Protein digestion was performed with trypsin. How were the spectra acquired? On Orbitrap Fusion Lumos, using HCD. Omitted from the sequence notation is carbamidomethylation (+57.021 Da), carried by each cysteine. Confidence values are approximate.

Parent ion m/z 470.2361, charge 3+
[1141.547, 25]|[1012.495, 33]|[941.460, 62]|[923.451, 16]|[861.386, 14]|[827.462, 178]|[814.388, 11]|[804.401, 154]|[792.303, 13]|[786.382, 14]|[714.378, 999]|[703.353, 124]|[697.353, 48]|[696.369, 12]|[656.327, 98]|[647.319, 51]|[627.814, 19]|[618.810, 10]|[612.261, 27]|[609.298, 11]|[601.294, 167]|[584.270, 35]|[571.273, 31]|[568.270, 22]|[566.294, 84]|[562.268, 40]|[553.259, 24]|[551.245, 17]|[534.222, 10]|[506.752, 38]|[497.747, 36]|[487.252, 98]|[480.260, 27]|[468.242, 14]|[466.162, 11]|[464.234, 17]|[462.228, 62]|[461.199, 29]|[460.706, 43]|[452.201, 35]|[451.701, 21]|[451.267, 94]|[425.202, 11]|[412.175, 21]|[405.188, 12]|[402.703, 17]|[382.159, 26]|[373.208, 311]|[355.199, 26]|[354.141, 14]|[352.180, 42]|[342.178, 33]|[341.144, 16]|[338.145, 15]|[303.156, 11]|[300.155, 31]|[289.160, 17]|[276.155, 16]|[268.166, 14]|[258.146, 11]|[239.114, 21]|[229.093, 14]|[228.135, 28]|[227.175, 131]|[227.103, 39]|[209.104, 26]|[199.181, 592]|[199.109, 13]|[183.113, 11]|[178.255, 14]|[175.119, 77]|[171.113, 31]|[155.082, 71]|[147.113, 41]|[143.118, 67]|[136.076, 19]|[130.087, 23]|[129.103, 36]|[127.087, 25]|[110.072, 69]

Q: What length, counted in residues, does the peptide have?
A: 12 residues.

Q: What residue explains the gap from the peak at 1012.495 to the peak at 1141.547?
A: The step is 129.052; glutamate (E) has residue mass 129.043 and matches it.

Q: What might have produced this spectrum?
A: {"PGIEAHTHDYIR": "99%"}

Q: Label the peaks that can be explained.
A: 175.119 y1, 451.267 y3, 566.294 y4, 703.353 y5, 352.180 y5²⁺, 804.401 y6, 402.703 y6²⁺, 941.460 y7, 1012.495 y8, 506.752 y8²⁺, 1141.547 y9, 571.273 y9²⁺, 627.814 y10²⁺, 656.327 y11²⁺, 155.082 b2, 268.166 b3, 468.242 b5, 303.156 b6²⁺, 923.451 y7-H2O, 462.228 y7-H2O²⁺, 497.747 y8-H2O²⁺, 562.268 y9-H2O²⁺, 618.810 y10-H2O²⁺, 647.319 y11-H2O²⁺, 127.087 a2, 464.234 precursor-H2O³⁺, 300.155 int. GIE, 338.145 int. EAH, 354.141 int. THD, 110.072 H immonium, 136.076 Y immonium

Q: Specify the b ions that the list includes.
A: b2, b3, b5 and b6.

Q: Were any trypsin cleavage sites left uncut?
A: The peptide contains none.